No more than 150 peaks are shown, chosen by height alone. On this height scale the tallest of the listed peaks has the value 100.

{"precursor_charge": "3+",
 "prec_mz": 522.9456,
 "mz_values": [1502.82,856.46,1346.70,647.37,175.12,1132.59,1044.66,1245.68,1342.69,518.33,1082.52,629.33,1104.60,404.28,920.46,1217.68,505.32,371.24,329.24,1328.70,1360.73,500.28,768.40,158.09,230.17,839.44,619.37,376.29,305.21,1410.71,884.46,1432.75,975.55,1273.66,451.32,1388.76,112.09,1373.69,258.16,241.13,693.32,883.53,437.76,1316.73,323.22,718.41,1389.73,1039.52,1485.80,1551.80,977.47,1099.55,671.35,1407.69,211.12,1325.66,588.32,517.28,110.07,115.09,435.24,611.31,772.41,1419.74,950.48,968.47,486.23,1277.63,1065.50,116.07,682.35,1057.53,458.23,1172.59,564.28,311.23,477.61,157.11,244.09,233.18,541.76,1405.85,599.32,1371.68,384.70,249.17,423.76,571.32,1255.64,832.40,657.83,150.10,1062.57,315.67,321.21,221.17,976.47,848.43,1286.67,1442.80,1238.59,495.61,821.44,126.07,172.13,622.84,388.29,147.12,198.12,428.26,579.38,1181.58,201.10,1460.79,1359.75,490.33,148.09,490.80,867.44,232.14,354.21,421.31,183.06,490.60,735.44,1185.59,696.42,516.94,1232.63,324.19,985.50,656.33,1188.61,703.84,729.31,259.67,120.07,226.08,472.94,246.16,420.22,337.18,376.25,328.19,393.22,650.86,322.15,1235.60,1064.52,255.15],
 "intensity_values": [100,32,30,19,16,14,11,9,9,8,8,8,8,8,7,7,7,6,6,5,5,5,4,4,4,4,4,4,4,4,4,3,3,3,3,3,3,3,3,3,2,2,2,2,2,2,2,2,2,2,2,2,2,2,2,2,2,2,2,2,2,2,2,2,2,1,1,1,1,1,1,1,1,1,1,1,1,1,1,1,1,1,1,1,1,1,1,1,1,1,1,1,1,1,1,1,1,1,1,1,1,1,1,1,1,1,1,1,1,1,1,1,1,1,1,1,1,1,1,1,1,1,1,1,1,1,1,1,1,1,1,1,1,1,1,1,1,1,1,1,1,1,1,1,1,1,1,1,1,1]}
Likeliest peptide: [TMTpro]-VNEAREELM[Oxidation]R
Confidence: very high
Molecular formula: C58[13C]7H112N18[15N]2O22S; Calculated mass: 1565.8156 Da; Mass error: -0.4 ppm; Bonds covered: 9 of 9; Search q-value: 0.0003; Order taken from the database: none
Matched peaks: 856.46 (y7-CH4SO+), 647.37 (b3+), 175.12 (y1+), 1132.59 (b7+), 1245.68 (b8+), 518.33 (b2+), 629.33 (y5-CH4SO+), 1104.60 (a7+), 404.28 (b1+), 920.46 (y7+), 1217.68 (a8+), 371.24 (y3-CH4SO+), 500.28 (y4-CH4SO+), 158.09 (y1-NH3+), 619.37 (a3+), 376.29 (a1+), 305.21 (tag ion), 112.09 (imm R-NH3), 258.16 (y2-CH4SO+), 693.32 (y5+), 437.76 (b5++), 718.41 (b4+), 1099.55 (y9-CH4SO+), 517.28 (precursor-NH3+++), 435.24 (y3+), 486.23 (internal EARE), 564.28 (y4+), 157.11 (y1-H2O+), 832.40 (y6-NH3+), 490.33 (a2+), 516.94 (precursor-H2O+++), 985.50 (y8-CH4SO+), 322.15 (y2+)

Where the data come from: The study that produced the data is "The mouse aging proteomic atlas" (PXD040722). The sample was obtained from Mus musculus. Sample conditions: strain: C57BL/6J; genotype: wild type; mixed in run: ages 6, 15, 24 and 30 months. Digestion was done with trypsin. Instrument used: Orbitrap Fusion Lumos.